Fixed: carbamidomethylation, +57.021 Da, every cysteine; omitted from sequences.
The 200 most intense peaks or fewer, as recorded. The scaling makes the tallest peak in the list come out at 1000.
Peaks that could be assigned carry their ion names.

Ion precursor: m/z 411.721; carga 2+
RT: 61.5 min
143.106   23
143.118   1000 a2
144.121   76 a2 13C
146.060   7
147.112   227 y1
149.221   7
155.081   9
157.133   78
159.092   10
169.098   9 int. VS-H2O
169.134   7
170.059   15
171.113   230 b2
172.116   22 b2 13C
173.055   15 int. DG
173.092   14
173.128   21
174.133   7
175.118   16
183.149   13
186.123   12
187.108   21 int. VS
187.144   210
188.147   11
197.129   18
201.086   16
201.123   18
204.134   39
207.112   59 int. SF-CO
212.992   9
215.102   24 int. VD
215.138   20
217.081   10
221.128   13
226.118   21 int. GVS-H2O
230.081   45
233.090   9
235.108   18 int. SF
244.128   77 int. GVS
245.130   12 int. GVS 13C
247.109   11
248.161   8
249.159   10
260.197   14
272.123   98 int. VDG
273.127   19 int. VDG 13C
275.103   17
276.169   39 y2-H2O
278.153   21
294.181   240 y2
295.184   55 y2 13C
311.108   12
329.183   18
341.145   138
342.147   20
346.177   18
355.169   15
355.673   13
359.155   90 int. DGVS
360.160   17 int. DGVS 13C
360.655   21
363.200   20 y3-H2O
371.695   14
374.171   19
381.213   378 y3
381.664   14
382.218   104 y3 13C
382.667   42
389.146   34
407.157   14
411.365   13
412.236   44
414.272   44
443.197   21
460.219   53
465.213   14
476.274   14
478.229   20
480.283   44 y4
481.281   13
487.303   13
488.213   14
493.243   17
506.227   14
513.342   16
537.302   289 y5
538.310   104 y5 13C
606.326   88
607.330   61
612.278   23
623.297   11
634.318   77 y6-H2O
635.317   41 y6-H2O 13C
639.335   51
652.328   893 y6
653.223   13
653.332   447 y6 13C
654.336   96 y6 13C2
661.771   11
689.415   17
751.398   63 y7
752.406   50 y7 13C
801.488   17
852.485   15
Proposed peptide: AVDGVSFK [0.99]
PTMs: none
Formula: C37H59N9O12
Share of listed intensity explained: 74%
Cleavages seen: 7 of 7
Measured neutral mass: 821.427 Da
Residues the ladder does not order: none

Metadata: Cleavage enzyme: trypsin. These are HCD spectra.